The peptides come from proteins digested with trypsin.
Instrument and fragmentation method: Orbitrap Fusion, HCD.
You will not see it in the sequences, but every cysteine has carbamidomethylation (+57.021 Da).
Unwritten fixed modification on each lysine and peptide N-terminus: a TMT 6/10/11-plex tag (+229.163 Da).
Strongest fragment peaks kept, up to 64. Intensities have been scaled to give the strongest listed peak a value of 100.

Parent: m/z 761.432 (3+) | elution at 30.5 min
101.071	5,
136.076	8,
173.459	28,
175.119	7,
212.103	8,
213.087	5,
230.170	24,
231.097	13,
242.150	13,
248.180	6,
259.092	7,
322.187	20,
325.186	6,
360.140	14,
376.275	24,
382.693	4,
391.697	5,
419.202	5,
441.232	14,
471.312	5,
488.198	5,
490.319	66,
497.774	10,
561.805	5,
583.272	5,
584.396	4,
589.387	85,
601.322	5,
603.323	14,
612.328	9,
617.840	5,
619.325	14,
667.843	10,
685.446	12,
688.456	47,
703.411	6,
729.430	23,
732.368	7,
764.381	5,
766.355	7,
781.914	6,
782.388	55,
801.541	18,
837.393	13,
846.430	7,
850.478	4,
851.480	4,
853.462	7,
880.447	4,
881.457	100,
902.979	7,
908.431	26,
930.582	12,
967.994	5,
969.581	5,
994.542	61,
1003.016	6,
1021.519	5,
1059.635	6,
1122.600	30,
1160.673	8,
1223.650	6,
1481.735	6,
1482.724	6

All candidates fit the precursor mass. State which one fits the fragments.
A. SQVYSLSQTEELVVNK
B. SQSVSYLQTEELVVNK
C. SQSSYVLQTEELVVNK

Answer: C (SQSSYVLQTEELVVNK).

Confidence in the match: very likely
Peak annotations:
881.457 b(6)
589.387 y(3)
490.319 y(2)
994.542 b(7)
782.388 b(5)
688.456 y(4)
1122.600 b(8)
230.170 intact tag
376.275 y(1)
801.541 y(5)
360.140 int TEE
619.325 b(4)
231.097 int TE
242.150 int LQ
930.582 y(6)
1160.673 y(8)
136.076 Y immonium
259.092 int EE
853.462 a(6)
1059.635 y(7)
1223.650 b(9)
1481.735 b(11)
488.198 int QTEE
213.087 int TE-H2O
101.071 Q immonium
764.381 b(5)-H2O